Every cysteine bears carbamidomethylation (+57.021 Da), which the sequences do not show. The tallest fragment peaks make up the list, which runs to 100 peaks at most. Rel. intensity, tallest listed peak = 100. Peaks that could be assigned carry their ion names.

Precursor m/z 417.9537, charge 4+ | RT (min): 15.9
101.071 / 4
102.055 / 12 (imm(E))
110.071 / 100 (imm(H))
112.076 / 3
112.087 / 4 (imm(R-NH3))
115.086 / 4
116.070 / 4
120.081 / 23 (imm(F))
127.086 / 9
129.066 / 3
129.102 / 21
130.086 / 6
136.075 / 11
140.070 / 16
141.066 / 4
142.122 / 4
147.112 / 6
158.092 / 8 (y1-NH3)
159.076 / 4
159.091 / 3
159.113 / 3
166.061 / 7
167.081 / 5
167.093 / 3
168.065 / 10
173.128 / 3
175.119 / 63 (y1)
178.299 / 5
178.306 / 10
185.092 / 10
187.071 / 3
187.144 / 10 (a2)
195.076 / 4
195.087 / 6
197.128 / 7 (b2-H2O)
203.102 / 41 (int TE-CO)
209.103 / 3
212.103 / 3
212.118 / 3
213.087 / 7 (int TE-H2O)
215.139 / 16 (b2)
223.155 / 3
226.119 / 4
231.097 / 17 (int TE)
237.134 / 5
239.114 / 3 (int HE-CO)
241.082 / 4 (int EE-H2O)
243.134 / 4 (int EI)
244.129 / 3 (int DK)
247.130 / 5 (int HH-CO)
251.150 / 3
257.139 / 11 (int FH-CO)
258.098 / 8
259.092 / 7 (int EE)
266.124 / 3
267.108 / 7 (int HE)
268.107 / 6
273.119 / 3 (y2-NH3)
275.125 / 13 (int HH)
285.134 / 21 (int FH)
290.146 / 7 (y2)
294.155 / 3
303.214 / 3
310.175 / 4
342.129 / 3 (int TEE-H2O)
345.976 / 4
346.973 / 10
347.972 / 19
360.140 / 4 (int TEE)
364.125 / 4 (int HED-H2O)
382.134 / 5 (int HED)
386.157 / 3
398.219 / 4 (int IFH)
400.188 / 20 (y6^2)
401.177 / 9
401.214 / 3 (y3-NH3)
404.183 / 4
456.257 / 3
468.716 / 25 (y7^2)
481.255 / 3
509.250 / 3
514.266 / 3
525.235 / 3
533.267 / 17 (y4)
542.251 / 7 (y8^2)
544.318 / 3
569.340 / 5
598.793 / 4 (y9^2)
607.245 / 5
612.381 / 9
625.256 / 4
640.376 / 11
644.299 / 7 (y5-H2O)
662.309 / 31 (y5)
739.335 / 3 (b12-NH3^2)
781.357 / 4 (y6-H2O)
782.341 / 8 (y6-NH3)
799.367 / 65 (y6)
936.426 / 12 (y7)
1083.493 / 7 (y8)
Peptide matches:
1) ITEEIFHHEDKDR (99%)
Modifications: none; Elemental formula: C72H109N21O25; Calculated monoisotopic mass: 1667.7903 Da; Error: -2.8 ppm; Matched intensity: 66%; Cleavages seen: 9 of 12; Protein match: peptidylprolyl isomerase (O3P69_010751, A0AAW0TG53); Residues: 175-187; Observed mass: 1667.786 Da; Order not shown by the fragments: I1-T2, D10-K11

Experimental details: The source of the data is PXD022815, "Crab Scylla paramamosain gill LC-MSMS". The biological material was derived from Scylla paramamosain. Protein cleavage by trypsin. Fragmentation was carried out by HCD, with Orbitrap Fusion Lumos as the instrument.